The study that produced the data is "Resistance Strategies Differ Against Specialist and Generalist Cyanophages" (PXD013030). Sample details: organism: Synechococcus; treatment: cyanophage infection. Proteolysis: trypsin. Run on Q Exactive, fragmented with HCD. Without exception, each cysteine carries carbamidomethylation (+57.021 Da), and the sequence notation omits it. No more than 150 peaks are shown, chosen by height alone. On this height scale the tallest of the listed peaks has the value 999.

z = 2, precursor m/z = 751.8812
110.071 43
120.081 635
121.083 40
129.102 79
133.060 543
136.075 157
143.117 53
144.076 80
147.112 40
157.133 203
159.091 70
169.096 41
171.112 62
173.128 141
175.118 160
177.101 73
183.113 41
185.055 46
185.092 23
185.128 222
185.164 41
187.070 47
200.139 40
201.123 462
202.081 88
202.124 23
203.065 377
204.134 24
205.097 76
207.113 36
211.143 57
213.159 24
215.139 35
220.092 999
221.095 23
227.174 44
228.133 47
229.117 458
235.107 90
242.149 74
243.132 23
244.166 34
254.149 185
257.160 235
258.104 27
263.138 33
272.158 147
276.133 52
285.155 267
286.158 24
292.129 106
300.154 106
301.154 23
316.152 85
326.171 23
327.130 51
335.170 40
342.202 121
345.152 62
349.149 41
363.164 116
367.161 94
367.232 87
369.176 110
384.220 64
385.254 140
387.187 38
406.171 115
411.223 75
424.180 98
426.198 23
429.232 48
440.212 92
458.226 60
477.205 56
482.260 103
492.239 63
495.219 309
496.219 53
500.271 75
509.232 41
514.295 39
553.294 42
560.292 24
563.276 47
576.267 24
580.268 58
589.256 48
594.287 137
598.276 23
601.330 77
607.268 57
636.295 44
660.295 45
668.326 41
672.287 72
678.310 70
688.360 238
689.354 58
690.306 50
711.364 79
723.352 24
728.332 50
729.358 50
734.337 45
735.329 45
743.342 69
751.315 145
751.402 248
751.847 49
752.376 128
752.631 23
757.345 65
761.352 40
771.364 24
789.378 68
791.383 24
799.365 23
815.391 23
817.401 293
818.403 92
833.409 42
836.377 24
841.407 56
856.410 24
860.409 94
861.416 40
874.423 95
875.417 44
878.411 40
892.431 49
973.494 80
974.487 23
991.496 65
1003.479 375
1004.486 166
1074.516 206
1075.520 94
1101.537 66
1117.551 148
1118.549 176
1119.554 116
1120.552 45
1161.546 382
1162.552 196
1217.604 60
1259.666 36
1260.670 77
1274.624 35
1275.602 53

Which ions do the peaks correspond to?
* 159.091 = immonium W
* 175.118 = y1
* 201.123 = a2
* 202.124 = a2 M+1
* 229.117 = b2
* 254.149 = int(LSA-18)
* 272.158 = int(LSA)
* 342.202 = b3
* 345.152 = int(SAW)
* 385.254 = y3
* 411.223 = b4-18
* 429.232 = b4
* 482.260 = b5-18
* 500.271 = b5
* 514.295 = y4
* 601.330 = y5
* 688.360 = y6
* 815.391 = b7
* 817.401 = y7
* 818.403 = y7 M+1
* 1003.479 = y8
* 1004.486 = y8 M+1
* 1074.516 = y9
* 1075.520 = y9 M+1
* 1161.546 = y10
* 1162.552 = y10 M+1
* 1274.624 = y11

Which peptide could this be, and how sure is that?
DLLSAWESSEPLR
Confidence: 0.90

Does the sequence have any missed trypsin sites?
No.

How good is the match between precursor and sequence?
Computed m/z 751.8779, giving +4.4 ppm error.

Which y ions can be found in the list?
y1, y3, y4, y5, y6, y7, y8, y9, y10 and y11.

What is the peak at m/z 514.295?
It is y4 at m/z 514.295: the last 4 residues (EPLR), charge 1+.